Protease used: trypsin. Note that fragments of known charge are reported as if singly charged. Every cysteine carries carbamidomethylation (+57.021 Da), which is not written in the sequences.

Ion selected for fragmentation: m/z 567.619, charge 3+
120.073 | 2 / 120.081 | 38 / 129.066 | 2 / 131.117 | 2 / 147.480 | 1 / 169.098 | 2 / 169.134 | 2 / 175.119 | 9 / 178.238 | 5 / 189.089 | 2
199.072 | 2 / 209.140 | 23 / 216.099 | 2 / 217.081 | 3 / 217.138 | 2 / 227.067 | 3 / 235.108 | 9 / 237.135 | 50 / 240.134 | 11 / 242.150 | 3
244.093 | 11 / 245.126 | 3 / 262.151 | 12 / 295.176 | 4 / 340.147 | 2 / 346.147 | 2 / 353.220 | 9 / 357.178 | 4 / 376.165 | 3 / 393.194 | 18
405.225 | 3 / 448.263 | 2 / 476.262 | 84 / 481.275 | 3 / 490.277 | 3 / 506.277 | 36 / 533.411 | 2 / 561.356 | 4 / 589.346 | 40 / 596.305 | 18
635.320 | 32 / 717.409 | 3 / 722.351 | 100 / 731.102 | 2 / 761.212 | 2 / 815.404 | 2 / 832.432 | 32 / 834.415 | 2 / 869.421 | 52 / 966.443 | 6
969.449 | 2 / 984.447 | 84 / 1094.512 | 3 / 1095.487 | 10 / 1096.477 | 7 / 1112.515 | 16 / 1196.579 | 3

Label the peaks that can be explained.
175.119 is y1 | 262.151 is y2 | 393.194 is y3 | 506.277 is y4 | 635.320 is y5 | 722.351 is y6 | 869.421 is y7 | 984.447 is y8 | 1112.515 is y9 | 237.135 is b2 | 405.225 is b4 | 476.262 is b5 | 589.346 is b6 | 295.176 is b6²⁺ | 717.409 is b7 | 832.432 is b8 | 245.126 is y2-NH3 | 376.165 is y3-NH3 | 966.443 is y8-H2O | 1095.487 is y9-NH3 | 815.404 is b8-NH3 | 209.140 is a2 | 561.356 is a6 | 169.098 is internal PA | 189.089 is internal SE-CO | 199.072 is internal SE-H2O | 216.099 is internal QD-CO | 217.081 is internal SE | 235.108 is internal FS | 240.134 is internal PAA | 242.150 is internal LQ | 244.093 is internal QD | 353.220 is internal PAAL | 357.178 is internal LQD | 481.275 is internal PAALQ | 596.305 is internal PAALQD | 120.081 is imm. F

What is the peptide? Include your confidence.
HVPAALQDFSELMSR
Reliability: almost certain, 99%

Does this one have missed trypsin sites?
Zero.

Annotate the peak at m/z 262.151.
Ion: y2. m/z: 262.151. Corresponds to the last 2 residues (SR), charge 1+.

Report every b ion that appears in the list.
b2, b4, b5, b6, b7 and b8.